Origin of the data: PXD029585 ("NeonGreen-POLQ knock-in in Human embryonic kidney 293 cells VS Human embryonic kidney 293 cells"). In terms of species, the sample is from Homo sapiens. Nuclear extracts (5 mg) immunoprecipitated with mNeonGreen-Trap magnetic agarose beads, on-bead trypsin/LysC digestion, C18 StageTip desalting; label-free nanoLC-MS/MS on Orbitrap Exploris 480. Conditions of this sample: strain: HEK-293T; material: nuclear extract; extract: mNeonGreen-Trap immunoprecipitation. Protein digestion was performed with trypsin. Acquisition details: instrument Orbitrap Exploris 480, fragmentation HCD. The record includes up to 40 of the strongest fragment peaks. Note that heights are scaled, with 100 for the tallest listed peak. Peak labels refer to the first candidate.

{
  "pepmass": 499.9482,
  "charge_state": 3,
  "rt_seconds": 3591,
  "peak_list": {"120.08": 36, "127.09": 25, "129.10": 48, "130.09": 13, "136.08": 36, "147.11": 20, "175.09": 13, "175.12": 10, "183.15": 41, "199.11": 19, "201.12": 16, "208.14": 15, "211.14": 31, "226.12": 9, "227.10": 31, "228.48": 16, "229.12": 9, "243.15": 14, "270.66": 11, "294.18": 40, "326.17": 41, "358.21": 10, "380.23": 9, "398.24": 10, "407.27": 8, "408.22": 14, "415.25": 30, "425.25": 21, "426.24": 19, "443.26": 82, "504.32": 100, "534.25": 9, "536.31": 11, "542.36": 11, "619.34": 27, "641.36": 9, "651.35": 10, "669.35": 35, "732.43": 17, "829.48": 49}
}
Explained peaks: 147.11 is y1 +K; 294.18 is y2 +F; 407.27 is y3 +L; 504.32 is y4 +P; 619.34 is y5 +D; 732.43 is y6 +I; 829.48 is y7 +P; 415.25 is y7++; 243.15 is b2 +KN; 443.26 is b4 +SI; 270.66 is b5++ +P; 669.35 is b6 +E; 129.10 is y1-H2O; 130.09 is y1-NH3; 226.12 is b2-NH3; 425.25 is b4-H2O; 426.24 is b4-NH3; 651.35 is b6-H2O; 326.17 is b6-H2O++; 641.36 is a6; 183.15 is int IP-CO; 199.11 is int PE-CO; 201.12 is int SI; 211.14 is int IP; 227.10 is int PE; 229.12 is int ID; 358.21 is int PLF; 536.31 is int PIDPL; 120.08 is immonium F
Rank 1: KNSIPEPIDPLFK
Probability correct: 0.99
Explained intensity: 83% | Bonds covered: 10 of 12 | Precursor neutral mass: 1496.823 Da